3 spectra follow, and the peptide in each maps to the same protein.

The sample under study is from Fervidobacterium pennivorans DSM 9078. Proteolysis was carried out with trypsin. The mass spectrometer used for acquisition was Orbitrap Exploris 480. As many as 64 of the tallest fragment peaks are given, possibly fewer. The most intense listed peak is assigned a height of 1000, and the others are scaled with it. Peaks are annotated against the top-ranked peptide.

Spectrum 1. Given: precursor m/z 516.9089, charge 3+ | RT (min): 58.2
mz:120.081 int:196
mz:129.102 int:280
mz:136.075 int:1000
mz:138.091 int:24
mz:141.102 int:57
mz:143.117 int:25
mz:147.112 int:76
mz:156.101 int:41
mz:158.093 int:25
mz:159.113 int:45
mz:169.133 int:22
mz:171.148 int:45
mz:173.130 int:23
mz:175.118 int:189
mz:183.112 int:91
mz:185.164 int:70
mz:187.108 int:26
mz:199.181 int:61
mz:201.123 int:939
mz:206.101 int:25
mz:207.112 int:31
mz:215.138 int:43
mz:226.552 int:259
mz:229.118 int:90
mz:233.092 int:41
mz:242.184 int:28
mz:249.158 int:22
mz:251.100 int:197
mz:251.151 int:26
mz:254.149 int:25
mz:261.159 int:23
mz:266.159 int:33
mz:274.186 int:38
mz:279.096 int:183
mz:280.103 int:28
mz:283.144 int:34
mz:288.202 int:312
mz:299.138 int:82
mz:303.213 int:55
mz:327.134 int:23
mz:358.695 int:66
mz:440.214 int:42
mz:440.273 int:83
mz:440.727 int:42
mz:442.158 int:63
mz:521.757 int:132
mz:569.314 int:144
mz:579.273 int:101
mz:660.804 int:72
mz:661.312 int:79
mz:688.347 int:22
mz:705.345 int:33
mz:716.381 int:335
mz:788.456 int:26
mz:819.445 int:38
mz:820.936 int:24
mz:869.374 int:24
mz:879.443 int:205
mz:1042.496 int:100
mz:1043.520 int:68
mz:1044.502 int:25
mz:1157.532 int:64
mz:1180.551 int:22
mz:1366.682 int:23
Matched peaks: imm Y at 136.075, a2 at 201.123, y5 at 716.381, y6 at 879.443, int. YD-CO at 251.100, imm F at 120.081, y1 at 175.118, int. YD at 279.096, y4 at 569.314, y7^2 at 521.757, y8^2 at 579.273, y7 at 1042.496, b2 at 229.118, y3 at 440.273, int. YY-CO at 299.138, y9^2 at 660.804, y5^2 at 358.695, y8 at 1157.532, int. YDY at 442.158, y2 at 303.213, int. HK at 266.159, y1-NH3 at 158.093, int. YY at 327.134
Likeliest peptide: DLYDYYFEHKR
How sure: confident

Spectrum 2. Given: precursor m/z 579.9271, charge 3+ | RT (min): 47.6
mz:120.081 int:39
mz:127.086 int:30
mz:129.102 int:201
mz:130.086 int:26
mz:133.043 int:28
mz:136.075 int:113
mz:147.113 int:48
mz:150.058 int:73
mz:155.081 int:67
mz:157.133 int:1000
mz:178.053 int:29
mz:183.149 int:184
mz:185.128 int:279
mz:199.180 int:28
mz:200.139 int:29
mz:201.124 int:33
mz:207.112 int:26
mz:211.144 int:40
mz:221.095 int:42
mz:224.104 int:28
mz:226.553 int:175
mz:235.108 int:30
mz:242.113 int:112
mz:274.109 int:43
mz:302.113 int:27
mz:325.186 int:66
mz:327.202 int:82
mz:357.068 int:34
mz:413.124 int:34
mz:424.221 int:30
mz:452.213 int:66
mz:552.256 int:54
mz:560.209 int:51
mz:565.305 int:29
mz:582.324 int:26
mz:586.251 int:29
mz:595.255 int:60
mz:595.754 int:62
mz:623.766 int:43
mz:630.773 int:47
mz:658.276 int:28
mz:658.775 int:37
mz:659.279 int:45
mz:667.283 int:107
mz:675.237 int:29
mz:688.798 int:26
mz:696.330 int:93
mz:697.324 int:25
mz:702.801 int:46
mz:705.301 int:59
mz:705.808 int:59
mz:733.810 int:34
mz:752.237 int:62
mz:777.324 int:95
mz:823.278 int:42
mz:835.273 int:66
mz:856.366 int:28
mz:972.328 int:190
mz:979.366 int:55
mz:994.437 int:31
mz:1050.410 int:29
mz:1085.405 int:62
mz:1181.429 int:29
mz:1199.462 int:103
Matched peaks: a2 at 157.133, b2 at 185.128, y8 at 972.328, int. PI-CO at 183.149, int. SGP at 242.113, y10 at 1199.462, y14^2 at 777.324, y1 at 150.058, int. GP at 155.081, int. PIN at 325.186, y7 at 835.273, y9 at 1085.405, y12^2 M+1 at 705.808, y12^2 at 705.301, y5 at 560.209, y2 at 221.095, int. PI at 211.144, int. HC(cam)D at 413.124, y13^2 at 733.810, int. LS at 201.124, int. GP-CO at 127.086, y6 at 675.237, y10-H2O at 1181.429, int. SGP-H2O at 224.104, imm C(cam) at 133.043
Likeliest peptide: ALSGPINIHC(cam)DHSDAM
How sure: confident

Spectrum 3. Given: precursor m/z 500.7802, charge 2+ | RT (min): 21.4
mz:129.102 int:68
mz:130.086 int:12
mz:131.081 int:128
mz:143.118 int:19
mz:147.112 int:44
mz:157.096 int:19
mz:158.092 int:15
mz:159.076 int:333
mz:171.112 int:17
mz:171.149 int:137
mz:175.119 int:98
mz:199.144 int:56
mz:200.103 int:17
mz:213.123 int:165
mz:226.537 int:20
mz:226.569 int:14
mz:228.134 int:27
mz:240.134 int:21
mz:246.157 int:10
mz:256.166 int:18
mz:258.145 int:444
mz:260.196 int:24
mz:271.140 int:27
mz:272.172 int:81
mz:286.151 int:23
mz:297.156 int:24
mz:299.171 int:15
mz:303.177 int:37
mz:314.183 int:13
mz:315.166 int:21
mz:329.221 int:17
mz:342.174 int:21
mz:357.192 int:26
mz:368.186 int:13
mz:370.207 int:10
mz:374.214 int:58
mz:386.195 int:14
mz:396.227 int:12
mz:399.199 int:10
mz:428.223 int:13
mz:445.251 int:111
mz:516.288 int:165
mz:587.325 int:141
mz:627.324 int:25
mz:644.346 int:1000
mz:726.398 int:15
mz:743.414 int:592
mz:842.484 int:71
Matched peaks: y8 at 644.346, y9 at 743.414, b3 at 258.145, b2 at 159.076, y6 at 516.288, y7 at 587.325, int. VV-CO at 171.149, a2 at 131.081, y5 at 445.251, y1 at 175.119, y10 at 842.484, int. VG-CO at 129.102, y4 at 374.214, int. VV at 199.144, y3 at 303.177, int. GAAA at 271.140, int. VGA at 228.134, y4-NH3 at 357.192, y8-NH3 at 627.324, y3-NH3 at 286.151, b3-H2O at 240.134, int. VG at 157.096, int. AV-CO at 143.118, int. VVG at 256.166, int. GAA at 200.103, int. AV at 171.112, y1-NH3 at 158.092, int. VGAA at 299.171, y5-NH3 at 428.223, b5-H2O at 396.227, y2 at 246.157
Likeliest peptide: SAVVGAAAAGAR
How sure: confident

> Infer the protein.
Pyruvate synthase subunit PorA (Ferpe_1201, H9UCP6).

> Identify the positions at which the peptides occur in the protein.
SAVVGAAAAGAR (64-75), ALSGPINIHCDHSDAM (110-125), DLYDYYFEHKR (213-223).

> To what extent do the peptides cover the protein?
Sequence coverage is 10% (39 of 389 residues).